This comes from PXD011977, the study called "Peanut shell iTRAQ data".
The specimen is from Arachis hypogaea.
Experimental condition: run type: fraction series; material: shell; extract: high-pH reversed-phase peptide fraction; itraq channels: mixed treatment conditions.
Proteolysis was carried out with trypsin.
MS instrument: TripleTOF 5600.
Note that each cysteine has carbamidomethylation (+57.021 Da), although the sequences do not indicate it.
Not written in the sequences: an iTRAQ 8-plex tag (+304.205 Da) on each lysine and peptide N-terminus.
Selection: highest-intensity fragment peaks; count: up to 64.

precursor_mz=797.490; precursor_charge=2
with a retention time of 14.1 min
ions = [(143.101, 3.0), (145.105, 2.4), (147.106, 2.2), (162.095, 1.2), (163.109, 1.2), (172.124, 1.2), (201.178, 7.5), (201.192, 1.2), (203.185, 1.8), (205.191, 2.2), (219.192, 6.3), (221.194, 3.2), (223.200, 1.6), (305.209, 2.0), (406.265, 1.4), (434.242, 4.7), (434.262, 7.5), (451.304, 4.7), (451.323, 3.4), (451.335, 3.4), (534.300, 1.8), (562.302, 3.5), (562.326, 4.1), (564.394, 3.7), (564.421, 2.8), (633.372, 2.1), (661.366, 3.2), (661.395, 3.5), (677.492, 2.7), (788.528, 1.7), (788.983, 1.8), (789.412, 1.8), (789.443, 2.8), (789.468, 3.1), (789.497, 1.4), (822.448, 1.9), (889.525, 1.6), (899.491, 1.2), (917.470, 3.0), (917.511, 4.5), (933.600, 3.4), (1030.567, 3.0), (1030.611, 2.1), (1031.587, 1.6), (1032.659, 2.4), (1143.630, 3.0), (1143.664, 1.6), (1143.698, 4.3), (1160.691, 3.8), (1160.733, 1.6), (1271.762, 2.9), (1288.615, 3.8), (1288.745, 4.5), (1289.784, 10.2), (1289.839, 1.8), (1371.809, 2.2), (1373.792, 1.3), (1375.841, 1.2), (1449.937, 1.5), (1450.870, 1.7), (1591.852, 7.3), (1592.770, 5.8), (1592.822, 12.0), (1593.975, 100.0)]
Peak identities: 451.323 y1; 564.394 y2; 677.492 y3; 933.600 y5; 1032.659 y6; 1160.733 y7; 434.262 b1; 661.395 b3; 789.443 b4; 917.511 b5; 1030.567 b6; 1143.664 b7; 788.528 y4-17; 1143.698 y7-17; 899.491 b5-18; 406.265 a1; 788.983 precursor-17^2+; 1593.975 precursor
Call: EQVQQIIK
Probability correct: 0.99
Modified residues: only the fixed ones
Formula: C57[13C]14H124N18[15N]2O20
Share of listed intensity explained: 51%
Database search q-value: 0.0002
Neutral mass: 1592.965 Da
Order taken from the database: none